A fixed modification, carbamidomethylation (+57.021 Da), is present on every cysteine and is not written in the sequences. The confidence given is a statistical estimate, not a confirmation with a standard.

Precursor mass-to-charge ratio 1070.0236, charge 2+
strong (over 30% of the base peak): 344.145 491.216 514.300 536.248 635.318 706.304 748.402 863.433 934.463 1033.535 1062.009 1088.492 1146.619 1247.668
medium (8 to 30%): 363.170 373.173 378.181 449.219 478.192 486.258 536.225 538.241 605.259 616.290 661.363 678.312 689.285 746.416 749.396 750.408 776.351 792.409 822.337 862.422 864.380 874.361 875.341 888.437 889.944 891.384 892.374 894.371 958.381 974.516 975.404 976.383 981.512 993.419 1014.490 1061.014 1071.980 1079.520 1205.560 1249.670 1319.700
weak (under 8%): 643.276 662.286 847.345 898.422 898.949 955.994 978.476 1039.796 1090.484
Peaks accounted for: 344.145 -> b3, 378.181 -> y3, 449.219 -> y4, 478.192 -> int(FNTN[Deamidated]), 491.216 -> b4, 536.248 -> y5, 605.259 -> b5, 635.318 -> y6, 678.312 -> a6, 689.285 -> b6-NH3, 706.304 -> b6, 748.402 -> y7, 863.433 -> y8, 874.361 -> b8-H2O, 875.341 -> b8-NH3, 889.944 -> y17-NH3++, 892.374 -> b8, 934.463 -> y9, 975.404 -> b9-H2O, 976.383 -> b9-NH3, 993.419 -> b9, 1033.535 -> y10, 1061.014 -> precursor-H2O++, 1088.492 -> b10-H2O, 1146.619 -> y11, 1205.560 -> b11, 1247.668 -> y12
Assignment: DDLFNTN[Deamidated]ATIVADLVSACAK (confidence 65%)

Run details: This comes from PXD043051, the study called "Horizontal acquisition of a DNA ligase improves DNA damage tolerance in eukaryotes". The sample was prepared from Adineta vaga. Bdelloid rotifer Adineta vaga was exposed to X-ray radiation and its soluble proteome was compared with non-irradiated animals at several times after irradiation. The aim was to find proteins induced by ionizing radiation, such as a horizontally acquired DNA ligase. Conditions of this sample: material: whole animal soluble protein extract. Protein digestion was performed with trypsin. Instrument: timsTOF Pro.